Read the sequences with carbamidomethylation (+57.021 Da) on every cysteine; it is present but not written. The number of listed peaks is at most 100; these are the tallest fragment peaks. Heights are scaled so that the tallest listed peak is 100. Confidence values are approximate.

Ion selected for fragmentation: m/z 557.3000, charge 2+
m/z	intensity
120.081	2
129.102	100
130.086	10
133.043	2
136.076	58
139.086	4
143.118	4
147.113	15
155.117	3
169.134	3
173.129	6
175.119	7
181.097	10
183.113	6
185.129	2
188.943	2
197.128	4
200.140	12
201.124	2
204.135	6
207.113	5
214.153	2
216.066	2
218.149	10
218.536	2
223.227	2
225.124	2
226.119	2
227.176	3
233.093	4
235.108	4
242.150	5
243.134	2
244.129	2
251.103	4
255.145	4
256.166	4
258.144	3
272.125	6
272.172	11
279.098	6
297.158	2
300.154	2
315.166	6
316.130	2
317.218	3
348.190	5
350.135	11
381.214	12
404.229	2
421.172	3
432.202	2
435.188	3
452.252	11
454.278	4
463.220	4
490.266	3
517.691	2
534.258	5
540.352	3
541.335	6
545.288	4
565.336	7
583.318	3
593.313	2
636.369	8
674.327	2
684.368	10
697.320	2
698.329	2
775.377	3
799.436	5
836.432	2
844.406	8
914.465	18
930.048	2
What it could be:
- AKDYALAYAK, probability 0.99
Mods: none; Precursor neutral mass: 1112.585 Da; Order taken from the database: A1-K2
Identified fragments:
147.113: y1
218.149: y2
381.214: y3
452.252: y4
565.336: y5
636.369: y6
799.436: y7
914.465: y8
200.140: b2
315.166: b3
129.102: y1-H2O
130.086: y1-NH3
201.124: y2-NH3
183.113: b2-NH3
297.158: b3-H2O
256.166: int. ALA
348.190: int. YAL
350.135: int. DYA
463.220: int. DYAL
136.076: imm Y

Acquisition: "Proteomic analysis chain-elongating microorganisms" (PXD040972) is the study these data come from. Recorded for this sample: organism: Clostridium kluyveri-dominated enrichment culture; material: cell pellet; medium: mineral medium. Digestion was done with trypsin. Acquired on Q Exactive with HCD.